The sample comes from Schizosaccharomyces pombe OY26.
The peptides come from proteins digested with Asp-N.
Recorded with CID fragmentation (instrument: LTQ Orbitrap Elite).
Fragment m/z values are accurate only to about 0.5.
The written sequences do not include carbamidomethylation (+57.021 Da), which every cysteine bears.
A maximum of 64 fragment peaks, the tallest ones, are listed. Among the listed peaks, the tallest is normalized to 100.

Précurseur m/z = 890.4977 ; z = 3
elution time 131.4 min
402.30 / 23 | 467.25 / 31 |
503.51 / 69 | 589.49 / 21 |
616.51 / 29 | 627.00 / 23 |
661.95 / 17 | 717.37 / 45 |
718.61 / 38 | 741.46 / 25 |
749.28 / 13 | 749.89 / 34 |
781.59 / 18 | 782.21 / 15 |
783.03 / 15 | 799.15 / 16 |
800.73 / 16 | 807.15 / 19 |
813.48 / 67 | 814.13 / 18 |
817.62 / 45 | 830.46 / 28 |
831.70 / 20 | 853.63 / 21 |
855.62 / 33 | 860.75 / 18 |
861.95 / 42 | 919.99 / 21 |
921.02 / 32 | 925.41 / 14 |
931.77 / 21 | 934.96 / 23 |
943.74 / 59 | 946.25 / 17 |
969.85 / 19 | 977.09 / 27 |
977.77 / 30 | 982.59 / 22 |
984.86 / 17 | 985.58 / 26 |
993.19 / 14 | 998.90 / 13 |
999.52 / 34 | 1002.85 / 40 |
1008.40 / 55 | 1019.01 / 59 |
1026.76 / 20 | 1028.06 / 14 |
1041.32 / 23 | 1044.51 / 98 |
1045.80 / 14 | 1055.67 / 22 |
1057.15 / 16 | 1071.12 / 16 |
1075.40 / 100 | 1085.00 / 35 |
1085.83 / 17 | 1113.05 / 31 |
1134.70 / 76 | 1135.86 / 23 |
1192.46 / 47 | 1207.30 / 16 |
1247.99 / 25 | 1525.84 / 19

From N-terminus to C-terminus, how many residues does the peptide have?
It contains 23 residues.

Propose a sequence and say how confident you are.
DSPELLEFLKPIQSELLTITNIR - 99%

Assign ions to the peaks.
ion	m/z
y3	402.30
y4	503.51
y5	616.51
y6	717.37
y13(2+)	749.89
y14(2+)	813.48
y7	830.46
y8 or y16(2+)	943.74
b17(2+)	977.09
y17(2+)	1008.40
b18(2+)	1028.06
b9	1044.51
y9-NH3 or y18-H2O(2+)	1055.67
b20(2+)	1134.70

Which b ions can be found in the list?
b9, b17, b18 and b20.

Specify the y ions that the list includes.
y3, y4, y5, y6, y7, y13, y14 and y17.

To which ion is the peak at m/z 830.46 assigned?
m/z 830.46: y7, the last 7 residues (LTITNIR), charge 1+.

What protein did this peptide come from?
Adenylyl cyclase-associated protein (cap1, P36621), residues 161 to 183.